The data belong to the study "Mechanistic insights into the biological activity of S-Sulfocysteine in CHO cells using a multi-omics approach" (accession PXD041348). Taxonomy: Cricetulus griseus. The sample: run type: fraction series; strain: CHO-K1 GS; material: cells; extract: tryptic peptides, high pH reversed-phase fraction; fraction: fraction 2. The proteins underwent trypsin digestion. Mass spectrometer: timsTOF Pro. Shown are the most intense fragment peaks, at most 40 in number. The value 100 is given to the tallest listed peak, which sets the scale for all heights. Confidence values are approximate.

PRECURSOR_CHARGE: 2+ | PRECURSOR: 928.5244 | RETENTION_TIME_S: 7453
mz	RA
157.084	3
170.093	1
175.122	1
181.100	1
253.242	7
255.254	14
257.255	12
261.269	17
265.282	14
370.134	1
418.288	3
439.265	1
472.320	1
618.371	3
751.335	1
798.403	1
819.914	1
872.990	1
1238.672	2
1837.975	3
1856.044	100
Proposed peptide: (tmtpro)-LAEPPSDIQEIALR, probability 60%
Measured neutral mass: 1855.034 Da
Annotated peaks:
- 1856.044: prec
- 618.371: b3
- 1238.672: y11
- 175.122: y1
- 472.320: y4